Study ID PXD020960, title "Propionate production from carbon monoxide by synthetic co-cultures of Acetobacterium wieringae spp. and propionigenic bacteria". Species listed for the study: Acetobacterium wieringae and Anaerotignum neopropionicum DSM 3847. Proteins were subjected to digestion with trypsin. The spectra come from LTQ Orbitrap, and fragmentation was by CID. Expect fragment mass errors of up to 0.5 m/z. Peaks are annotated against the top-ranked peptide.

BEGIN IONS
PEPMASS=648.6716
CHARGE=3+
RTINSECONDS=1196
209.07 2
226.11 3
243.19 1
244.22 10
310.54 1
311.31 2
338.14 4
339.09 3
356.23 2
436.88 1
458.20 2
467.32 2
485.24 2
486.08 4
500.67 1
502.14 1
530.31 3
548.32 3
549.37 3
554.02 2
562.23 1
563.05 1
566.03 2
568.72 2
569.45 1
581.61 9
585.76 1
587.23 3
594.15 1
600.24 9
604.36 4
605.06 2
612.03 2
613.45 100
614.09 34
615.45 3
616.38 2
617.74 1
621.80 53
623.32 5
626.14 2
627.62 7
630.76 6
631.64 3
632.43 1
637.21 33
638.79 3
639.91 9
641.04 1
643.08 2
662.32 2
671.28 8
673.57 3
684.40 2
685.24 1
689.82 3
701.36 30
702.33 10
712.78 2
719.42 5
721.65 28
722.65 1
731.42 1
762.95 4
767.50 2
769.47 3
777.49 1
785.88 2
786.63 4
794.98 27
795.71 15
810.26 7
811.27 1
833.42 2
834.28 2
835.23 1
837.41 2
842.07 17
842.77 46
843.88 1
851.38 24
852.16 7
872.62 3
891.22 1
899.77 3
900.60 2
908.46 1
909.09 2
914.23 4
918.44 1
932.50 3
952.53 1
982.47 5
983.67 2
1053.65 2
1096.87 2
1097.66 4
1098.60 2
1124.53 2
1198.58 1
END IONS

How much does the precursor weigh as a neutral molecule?
1942.993 Da. Working: subtract the proton mass 1.00728 from the m/z, then multiply by 3.

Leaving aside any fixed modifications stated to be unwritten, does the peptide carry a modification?
Yes. What should be reported: oxidation on M11.

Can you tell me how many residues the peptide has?
The peptide is 16 residues long.

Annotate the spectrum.
244.22 y2
872.62 y7
613.45 y10^2
671.28 y11^2
721.65 y12^2
794.98 y13^2
356.23 b3
719.42 b6
338.14 b3-18
587.23 b5-17
701.36 b6-18
842.07 b14-18^2
600.24 b15^3 or y15-18^3
851.38 y14^2 or b14^2

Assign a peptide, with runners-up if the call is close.
QNIFTDPQKPM(+15.99)RVEPK
ID confidence: 99%

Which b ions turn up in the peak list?
b3 and b6.

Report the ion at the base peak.
m/z 613.45 is due to y10^2, that is, the last 10 residues (PQKPMRVEPK), charge 2+.

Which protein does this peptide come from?
Acetyl-CoA decarbonylase/synthase complex subunit gamma (LNN31_14570, A0ABY6HCC1, Acetobacterium wieringae), residues 309 to 324 (shared; other genes: 2).

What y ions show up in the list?
y2, y7, y10, y11, y12 and y13.